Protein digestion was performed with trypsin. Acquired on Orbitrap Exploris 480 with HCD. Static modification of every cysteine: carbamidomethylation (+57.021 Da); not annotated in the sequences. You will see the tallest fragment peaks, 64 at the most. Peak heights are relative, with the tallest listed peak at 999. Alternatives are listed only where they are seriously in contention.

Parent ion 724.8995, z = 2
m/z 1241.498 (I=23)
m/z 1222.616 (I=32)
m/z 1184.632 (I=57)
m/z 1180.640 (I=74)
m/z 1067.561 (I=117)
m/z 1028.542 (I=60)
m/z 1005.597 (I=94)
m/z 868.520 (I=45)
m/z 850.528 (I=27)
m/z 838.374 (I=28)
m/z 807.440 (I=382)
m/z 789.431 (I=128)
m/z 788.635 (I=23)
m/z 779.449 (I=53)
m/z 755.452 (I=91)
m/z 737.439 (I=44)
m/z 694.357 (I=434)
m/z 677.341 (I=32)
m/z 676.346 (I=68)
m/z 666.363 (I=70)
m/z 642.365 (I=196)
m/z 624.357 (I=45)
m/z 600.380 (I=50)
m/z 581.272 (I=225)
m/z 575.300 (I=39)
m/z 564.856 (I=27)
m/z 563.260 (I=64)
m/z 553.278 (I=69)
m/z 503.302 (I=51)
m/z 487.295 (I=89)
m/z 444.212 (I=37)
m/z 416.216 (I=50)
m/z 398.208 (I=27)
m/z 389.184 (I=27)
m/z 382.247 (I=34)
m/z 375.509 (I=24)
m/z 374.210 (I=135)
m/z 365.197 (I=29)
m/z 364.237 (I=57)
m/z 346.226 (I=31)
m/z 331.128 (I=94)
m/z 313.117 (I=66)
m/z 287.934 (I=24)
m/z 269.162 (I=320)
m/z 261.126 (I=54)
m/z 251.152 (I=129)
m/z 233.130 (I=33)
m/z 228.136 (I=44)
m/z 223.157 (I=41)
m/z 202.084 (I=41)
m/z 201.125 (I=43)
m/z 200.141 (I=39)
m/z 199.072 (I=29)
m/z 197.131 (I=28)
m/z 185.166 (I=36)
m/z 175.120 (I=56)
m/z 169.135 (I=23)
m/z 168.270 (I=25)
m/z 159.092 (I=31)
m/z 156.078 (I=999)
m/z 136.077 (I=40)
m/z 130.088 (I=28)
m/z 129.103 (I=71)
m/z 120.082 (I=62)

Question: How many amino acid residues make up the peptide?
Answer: It has 12 residues.

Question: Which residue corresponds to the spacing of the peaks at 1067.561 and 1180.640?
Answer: The peaks are 113.079 apart, matching leucine or isoleucine (L/I) with residue mass 113.084.

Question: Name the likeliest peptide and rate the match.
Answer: ESNIHLIPYIIH
Confidence: near certain, 99%

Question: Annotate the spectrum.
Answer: 136.077 immonium Y; 156.078 y1; 199.072 b2-H2O; 200.141 int(NI-CO); 202.084 int(SN); 228.136 int(NI); 233.130 int(PY-CO); 251.152 y2-H2O; 261.126 int(PY); 269.162 y2; 313.117 b3-H2O; 331.128 b3; 364.237 y3-H2O; 365.197 int(NIH); 374.210 int(IPY); 382.247 y3; 416.216 a4; 444.212 b4; 487.295 int(LIPY); 503.302 y8^2; 553.278 a5; 563.260 b5-H2O; 581.272 b5; 642.365 y5; 666.363 a6; 676.346 b6-H2O; 694.357 b6; 755.452 y6; 779.449 a7; 789.431 b7-H2O; 807.440 b7; 1005.597 y8; 1067.561 b9; 1180.640 b10

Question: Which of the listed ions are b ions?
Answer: b3, b4, b5, b6, b7, b9 and b10.

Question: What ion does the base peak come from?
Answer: m/z 156.078 represents y1, namely the last residue (H), charge 1+.

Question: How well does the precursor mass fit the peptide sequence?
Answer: The computed m/z is 724.8985; the error is therefore +1.4 ppm.

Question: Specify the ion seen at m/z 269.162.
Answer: It is y2 at m/z 269.162: the last 2 residues (IH), charge 1+.